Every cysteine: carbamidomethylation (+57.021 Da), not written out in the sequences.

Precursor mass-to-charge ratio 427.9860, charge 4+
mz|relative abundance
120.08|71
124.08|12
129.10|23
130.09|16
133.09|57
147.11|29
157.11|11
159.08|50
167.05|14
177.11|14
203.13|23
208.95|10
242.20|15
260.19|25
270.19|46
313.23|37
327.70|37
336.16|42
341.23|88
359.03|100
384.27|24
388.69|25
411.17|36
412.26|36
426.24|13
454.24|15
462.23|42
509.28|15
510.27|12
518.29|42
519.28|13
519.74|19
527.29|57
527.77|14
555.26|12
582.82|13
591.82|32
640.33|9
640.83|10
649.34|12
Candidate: RLAADFSVPLIIDIK, carrying a calcium ion in place of two protons (+37.947 Da) at an undetermined site
Match probability: 0.90
Protein: Multifunctional protein CAD (CAD, P27708); Neutral mass: 1707.915 Da
Ion assignments:
- immonium F, 120.08
- y1-H2O, 129.10
- y1-NH3, 130.09
- y1, 147.11
- a2, 242.20
- y2, 260.19
- b2, 270.19
- a3, 313.23
- b3, 341.23
- a4, 384.27
- b4, 412.26
- b5-H2O, 509.28
- y9++, 518.29
- b5, 527.29
- y10-H2O++, 582.82
- y10++, 591.82
- y11-H2O++, 640.33
- y11-NH3++, 640.83
- y11++, 649.34

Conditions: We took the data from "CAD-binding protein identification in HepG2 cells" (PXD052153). Species sampled: Homo sapiens. Sample conditions: strain: HepG2; material: cell lysate; genotype: stable expression of FLAG-tagged CAD; treatment: pull-down with bait FLAG-CAD; extract: anti-FLAG M2 affinity purification, on-bead tryptic digest. Proteolytic enzyme: trypsin. MS instrument: Q Exactive | fragmentation: HCD.